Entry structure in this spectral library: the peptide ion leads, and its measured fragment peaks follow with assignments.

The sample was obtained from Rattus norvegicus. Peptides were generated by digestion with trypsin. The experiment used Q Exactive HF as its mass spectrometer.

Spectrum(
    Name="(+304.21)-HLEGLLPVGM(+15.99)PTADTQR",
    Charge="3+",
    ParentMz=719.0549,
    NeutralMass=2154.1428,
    mass=[741.421,1125.572,789.392,855.508,1438.876,442.273,827.512,1100.545,1190.570,1439.795,929.451,968.593,684.400,788.389,110.071,451.320,555.357,323.225,169.133,1228.603,1281.752,404.225,305.214,413.759,1028.519,1325.656,175.119,854.509,1282.647,1013.513,254.148,994.447,799.380,404.283,427.756,1277.739,226.119,230.170,1279.758,928.448,1035.602,1981.037,912.467,120.081,922.517,1211.578,691.337,233.180,967.591,115.086,401.184,517.367,940.597,1093.516,590.289,1107.555,348.256,826.511,1278.632,418.298,136.076,582.304,993.448,1421.879],
    i=[100,57,36,34,28,28,27,27,23,21,21,19,19,16,15,14,13,13,13,12,12,12,10,10,10,9,9,9,8,8,8,8,8,8,7,7,7,7,7,7,6,5,5,5,5,5,5,5,5,4,4,4,4,4,4,4,4,4,4,4,4,4,4,4],
    label=["b(4)","","","","","b(1)","","","","","","","b(3)","y(7)","imm. H","","b(2)","","","","","y(3)","cleaved tag","","","","y(1)","b(5)","","","PVG internal","","","","b(5) 2+","","","","","y(9)-CH4SO","","b(16)","","","","","y(6)","","b(6)","","PVGM(+15.99) internal","","","","y(5)","","","a(5)","","","","","",""]
)
Conf.: very high